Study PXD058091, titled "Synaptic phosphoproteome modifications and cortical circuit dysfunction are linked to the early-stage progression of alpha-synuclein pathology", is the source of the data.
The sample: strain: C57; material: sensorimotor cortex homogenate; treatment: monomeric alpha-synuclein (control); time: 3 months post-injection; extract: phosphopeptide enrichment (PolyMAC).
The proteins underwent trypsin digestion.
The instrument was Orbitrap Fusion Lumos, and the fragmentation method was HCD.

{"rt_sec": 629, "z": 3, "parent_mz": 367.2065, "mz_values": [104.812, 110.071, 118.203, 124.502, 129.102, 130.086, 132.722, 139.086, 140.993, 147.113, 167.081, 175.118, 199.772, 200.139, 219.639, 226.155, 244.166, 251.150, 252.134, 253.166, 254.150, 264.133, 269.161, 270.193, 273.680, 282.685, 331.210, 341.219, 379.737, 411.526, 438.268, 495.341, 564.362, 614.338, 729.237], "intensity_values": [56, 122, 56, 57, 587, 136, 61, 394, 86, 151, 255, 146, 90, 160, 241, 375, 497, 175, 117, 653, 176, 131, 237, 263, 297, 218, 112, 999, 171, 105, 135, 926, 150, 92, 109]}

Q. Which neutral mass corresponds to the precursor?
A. By the relation M = (m/z − 1.00728) × 3, M is 1098.598 Da.

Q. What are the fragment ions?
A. y1 +K 147.113, y2 +P 244.166, y3 +P 341.219, y4 +P 438.268, y4++ 219.639, b2 +LR 270.193, b4 +PK 495.341, y1-H2O 129.102, y1-NH3 130.086, y2-H2O 226.155, y5-H3PO4++ 254.150, b2-NH3 253.166, b3-H2O++ 175.118, b5-H3PO4 564.362, b5-H3PO4++ 282.685, b6-H3PO4++ 331.210, b7-H3PO4++ 379.737

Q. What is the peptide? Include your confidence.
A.
1. LRPKS[Phospho]PPPK (0.99)